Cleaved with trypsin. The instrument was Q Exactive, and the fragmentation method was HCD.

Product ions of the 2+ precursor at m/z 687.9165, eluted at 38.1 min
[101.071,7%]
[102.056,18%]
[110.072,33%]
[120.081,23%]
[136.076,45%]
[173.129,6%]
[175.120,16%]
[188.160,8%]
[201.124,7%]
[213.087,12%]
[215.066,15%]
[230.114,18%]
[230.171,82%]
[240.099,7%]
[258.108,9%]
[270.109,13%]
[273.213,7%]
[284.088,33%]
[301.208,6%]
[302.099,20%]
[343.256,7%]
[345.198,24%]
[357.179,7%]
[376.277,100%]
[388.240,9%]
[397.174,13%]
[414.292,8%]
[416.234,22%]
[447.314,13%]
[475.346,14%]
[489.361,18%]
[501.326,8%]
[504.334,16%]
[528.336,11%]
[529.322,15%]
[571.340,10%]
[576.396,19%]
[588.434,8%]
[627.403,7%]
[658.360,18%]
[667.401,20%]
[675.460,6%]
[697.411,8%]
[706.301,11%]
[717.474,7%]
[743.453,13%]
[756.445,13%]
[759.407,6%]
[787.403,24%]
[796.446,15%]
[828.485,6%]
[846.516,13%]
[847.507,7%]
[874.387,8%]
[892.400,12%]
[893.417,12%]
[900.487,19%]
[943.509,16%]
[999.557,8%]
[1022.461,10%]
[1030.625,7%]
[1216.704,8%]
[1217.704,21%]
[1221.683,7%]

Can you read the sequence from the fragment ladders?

A neutral mass of 1373.818 Da follows from the precursor at m/z 687.9165 with charge 2+.

With water plus a proton (19.018) as the starting point, the y ladder from the C-terminus reads:
y1 376.277: +357.259 = K(+229.16)
y2 475.346: +99.069 = V
y3 588.434: +113.088 = L/I
y4 717.474: +129.040 = E
y5 846.516: +129.042 = E
y7 1030.625: +184.109 = tentatively A + L/I, order unknown
How far from the last y ion to MH+? 344.20 = D with the terminal +229.16

The b-ion series, read from the N-terminus, with a start of 1.007 (one proton):
b1 345.198: +344.191 = D with the terminal +229.16
b2 416.234: +71.036 = A
b3 529.322: +113.088 = L/I
b4 658.360: +129.038 = E
b5 787.403: +129.043 = E
b6 900.487: +113.084 = L/I
b7 999.557: +99.070 = V
Delta (MH+ - H2O - last b): 357.26 = K(+229.16)

Answer: the peptide is (tmt)-DAIEELVK(tmt), with calculated mass 1373.817 Da. Caveat: nothing in these steps tells L from I.

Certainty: confident
Ion assignments:
376.28  y1
230.17  intact tag
787.40  b5
345.20  b1
416.23  b2
900.49  b6
102.06  immonium E
658.36  b4
529.32  b3
475.35  y2
846.52  y5
388.24  a2
999.56  b7
501.33  a3
588.43  y3
717.47  y4
1030.63  y7
759.41  a5